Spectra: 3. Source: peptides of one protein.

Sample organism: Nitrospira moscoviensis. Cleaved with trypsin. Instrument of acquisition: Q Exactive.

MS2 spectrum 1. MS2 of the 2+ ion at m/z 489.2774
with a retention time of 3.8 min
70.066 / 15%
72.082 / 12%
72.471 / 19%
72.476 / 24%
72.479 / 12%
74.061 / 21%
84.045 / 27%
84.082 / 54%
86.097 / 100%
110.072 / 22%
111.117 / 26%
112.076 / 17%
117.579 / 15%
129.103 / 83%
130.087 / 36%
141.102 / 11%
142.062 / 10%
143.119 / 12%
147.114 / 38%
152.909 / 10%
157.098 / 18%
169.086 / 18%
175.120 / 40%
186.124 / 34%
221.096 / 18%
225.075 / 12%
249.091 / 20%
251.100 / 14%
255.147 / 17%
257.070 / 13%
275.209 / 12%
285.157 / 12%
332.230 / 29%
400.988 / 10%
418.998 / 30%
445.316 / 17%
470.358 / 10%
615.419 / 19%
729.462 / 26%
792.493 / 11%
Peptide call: M[Oxidation]TNGLLGKK (99%)
Annotation: imm(T) = 74.061, imm(K-NH3) = 84.082, imm(L/I) = 86.097, y1-H2O = 129.103, y1-NH3 = 130.087, y1 = 147.114, a2 = 221.096, b2 = 249.091, y2 = 275.209, internal NGL = 285.157, y3 = 332.230, y4 = 445.316, y6 = 615.419, y7 = 729.462

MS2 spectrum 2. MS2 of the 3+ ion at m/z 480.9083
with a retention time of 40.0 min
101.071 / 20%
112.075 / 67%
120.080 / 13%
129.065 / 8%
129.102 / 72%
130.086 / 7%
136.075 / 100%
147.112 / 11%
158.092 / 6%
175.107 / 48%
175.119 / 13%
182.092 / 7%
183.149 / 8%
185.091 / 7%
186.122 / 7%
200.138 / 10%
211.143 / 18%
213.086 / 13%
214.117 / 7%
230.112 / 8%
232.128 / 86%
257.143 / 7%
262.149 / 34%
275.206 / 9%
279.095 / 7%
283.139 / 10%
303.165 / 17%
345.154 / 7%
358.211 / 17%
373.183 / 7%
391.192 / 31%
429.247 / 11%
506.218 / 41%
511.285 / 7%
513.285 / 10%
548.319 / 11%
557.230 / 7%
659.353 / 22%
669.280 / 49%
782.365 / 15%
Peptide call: KLGMTQIYDESR (99%)
Annotation: imm(Q) = 101.071, imm(Y) = 136.075, y1-NH3 = 158.092, y1 = 175.119, b5-H2O^2+ = 257.143, y2 = 262.149, y3-H2O = 373.183, y3 = 391.192, y4 = 506.218, b5-H2O = 513.285, b6 = 659.353, y5 = 669.280, y6 = 782.365

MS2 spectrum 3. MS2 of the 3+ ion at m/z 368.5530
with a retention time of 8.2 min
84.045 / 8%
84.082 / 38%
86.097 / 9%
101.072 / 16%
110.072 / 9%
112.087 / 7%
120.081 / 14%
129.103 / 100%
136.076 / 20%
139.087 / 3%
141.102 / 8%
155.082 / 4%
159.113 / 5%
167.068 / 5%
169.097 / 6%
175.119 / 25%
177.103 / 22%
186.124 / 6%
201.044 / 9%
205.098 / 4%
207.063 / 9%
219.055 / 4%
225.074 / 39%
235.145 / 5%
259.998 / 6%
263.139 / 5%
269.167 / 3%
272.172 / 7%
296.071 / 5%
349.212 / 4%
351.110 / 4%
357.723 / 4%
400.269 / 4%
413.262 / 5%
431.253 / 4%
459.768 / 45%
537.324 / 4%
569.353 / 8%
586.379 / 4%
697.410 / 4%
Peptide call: GKGFQGVVRR (99%)
Annotation: imm(Q-NH3) = 84.045, imm(K-NH3) = 84.082, imm(Q) = 101.072, imm(R-NH3) = 112.087, imm(F) = 120.081, b2-NH3 = 169.097, y1 = 175.119, b2 = 186.124, y6-NH3^2+ = 349.212, y6^2+ = 357.723, y3-NH3 = 413.262, y7^2+ = 431.253, y8^2+ = 459.768, y5-NH3 = 569.353, y5 = 586.379, y6-NH3 = 697.410

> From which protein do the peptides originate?
Large ribosomal subunit protein uL3 (rplC, A0A0K2G9U3).

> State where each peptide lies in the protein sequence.
MTNGLLGKK (1-9), KLGMTQIYDESR (9-20), GKGFQGVVRR (113-122).

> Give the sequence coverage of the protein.
30 of 206 residues, which is 15%.